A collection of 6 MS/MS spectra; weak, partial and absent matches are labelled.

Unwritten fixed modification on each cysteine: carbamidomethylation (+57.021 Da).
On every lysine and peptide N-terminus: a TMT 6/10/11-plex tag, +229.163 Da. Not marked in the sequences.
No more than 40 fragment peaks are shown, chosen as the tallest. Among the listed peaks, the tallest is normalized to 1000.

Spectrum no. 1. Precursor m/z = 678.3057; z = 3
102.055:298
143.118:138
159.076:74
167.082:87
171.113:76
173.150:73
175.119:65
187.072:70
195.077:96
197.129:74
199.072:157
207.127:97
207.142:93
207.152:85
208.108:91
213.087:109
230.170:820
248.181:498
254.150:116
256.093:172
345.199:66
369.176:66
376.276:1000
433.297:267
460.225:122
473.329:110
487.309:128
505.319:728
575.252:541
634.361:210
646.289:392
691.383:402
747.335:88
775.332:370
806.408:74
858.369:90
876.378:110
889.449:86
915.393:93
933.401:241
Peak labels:
* 376.276 = y1
* 505.319 = y2
* 634.361 = y3
* 691.383 = y4
* 806.408 = y5
* 345.199 = b1
* 460.225 = b2
* 575.252 = b3
* 646.289 = b4
* 775.332 = b5
* 876.378 = b6
* 933.401 = b7
* 487.309 = y2-H2O
* 889.449 = y6-H3PO4
* 858.369 = b6-H2O
* 915.393 = b7-H2O
* 747.335 = a5
* 143.118 = int. GL-CO
* 159.076 = int. TG
* 171.113 = int. GL
* 187.072 = int. DA
* 102.055 = imm E
* 230.170 = whole tag
Candidates:
* DDDAETGLT[Phospho]DGEEK	very strong
Precursor error: +1.2 ppm; Intensity explained: 73%; Bonds covered: 12 of 13; Protein: Synaptotagmin-1 (SYT1, P21579); Position in protein: 121-134; Protein's organism: Homo sapiens

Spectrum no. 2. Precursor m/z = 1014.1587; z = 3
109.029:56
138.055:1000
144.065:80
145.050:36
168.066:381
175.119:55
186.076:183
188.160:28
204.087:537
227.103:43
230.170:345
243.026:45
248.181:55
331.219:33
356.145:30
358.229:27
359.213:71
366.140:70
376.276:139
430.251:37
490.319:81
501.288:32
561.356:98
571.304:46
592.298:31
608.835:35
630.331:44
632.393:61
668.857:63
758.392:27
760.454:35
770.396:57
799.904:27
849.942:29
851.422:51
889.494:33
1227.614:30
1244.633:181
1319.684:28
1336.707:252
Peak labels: none
Candidates: no confident match

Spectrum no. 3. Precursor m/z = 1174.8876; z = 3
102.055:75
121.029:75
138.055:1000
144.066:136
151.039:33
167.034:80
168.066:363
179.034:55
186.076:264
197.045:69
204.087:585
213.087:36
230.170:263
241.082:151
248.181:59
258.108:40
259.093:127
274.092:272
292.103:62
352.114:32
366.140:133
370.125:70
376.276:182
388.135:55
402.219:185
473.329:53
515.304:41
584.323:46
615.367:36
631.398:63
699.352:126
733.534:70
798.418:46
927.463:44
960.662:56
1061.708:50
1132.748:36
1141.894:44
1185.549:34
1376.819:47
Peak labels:
* 376.276 = y1
* 733.534 = y2
* 960.662 = y5
* 1061.708 = y6
* 1132.748 = y7
* 631.398 = y8²⁺
* 1376.819 = y9
* 402.219 = b2
* 515.304 = b3
* 584.323 = b4-H3PO4
* 699.352 = b5-H3PO4
* 798.418 = b6-H3PO4
* 927.463 = b7-H3PO4
* 1185.549 = b9-H3PO4
* 102.055 = imm E
* 230.170 = whole tag
Candidates:
* GDLS[Phospho]DVEEEEEEEMDVDEATGAVKK as its M+2 isotope	very strong
Intensity explained: 26%; Bonds covered: 9 of 24; Protein: Paired amphipathic helix protein Sin3a (SIN3A, Q96ST3); Position in protein: 829-853; Protein's organism: Homo sapiens

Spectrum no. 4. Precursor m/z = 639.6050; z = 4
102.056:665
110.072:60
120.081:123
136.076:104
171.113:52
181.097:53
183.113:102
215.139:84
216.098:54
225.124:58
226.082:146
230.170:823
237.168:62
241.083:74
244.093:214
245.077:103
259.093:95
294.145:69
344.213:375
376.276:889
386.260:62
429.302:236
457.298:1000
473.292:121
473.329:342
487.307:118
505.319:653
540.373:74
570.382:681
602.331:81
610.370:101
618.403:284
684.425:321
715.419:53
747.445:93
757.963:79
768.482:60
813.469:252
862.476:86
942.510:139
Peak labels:
* 376.276 = y1
* 505.319 = y2
* 618.403 = y3
* 747.445 = y4
* 862.476 = y5
* 610.370 = y6²⁺
* 344.213 = b1
* 457.298 = b2
* 570.382 = b3
* 684.425 = b4
* 813.469 = b5
* 942.510 = b6
* 487.307 = y2-H2O
* 757.963 = y9-H3PO4²⁺
* 429.302 = a2
* 216.098 = int. NE-CO
* 226.082 = int. NE-H2O
* 241.083 = int. EE-H2O
* 244.093 = int. NE
* 245.077 = int. DE
* 259.093 = int. EE
* 473.292 = int. KD
* 602.331 = int. KDE
* 715.419 = int. LKDE
* 102.056 = imm E
* 230.170 = whole tag
Candidates:
* NLINEELS[Phospho]LKDELEK as its M+1 isotope	very strong
Intensity explained: 86%; Bonds covered: 12 of 14; Protein: AT-rich interactive domain-containing protein 4A (ARID4A, P29374); Position in protein: 709-723; Protein's organism: Homo sapiens

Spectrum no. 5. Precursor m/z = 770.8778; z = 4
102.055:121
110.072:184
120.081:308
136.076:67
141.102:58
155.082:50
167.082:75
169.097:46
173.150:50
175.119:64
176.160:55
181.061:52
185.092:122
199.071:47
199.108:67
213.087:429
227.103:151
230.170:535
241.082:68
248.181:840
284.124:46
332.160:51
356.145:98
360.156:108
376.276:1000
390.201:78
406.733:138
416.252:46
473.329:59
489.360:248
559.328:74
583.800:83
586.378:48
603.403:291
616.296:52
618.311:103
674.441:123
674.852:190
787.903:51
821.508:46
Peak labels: none
Candidates: no peptide assigned

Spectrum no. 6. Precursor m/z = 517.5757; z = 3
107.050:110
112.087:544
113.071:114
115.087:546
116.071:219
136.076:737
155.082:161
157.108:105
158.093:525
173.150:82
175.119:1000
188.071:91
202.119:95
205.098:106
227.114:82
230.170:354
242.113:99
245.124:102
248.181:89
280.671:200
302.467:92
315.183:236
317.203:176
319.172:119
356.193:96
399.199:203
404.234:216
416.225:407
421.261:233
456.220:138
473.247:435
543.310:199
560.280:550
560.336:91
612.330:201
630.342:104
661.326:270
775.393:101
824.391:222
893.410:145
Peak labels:
* 175.119 = y1
* 319.172 = y3
* 416.225 = y4
* 473.247 = y5
* 560.280 = y6
* 661.326 = y7
* 824.391 = y8
* 317.203 = b1
* 404.234 = b2
* 560.336 = b3
* 280.671 = b3²⁺
* 157.108 = y1-H2O
* 158.093 = y1-NH3
* 245.124 = y2-NH3
* 399.199 = y4-NH3
* 456.220 = y5-NH3
* 893.410 = y9-H3PO4
* 543.310 = b3-NH3
* 315.183 = b4-H3PO4²⁺
* 155.082 = int. GP
* 242.113 = int. SGP
* 112.087 = imm R-NH3
* 136.076 = imm Y
* 230.170 = whole tag
Candidates:
* SSRS[Phospho]YTSGPGSR	very strong
Precursor error: -2.3 ppm; Intensity explained: 75%; Bonds covered: 10 of 11; Protein: Keratin, type II cytoskeletal 8 (KRT8, P05787); Position in protein: 21-32; Protein's organism: Homo sapiens

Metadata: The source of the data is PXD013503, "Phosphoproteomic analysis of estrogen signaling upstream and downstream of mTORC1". Taxon: Homo sapiens. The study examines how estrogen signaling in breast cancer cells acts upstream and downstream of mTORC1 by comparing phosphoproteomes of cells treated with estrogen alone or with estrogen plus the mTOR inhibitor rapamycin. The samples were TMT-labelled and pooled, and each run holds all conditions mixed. The mass spectrometer used for acquisition was Q Exactive.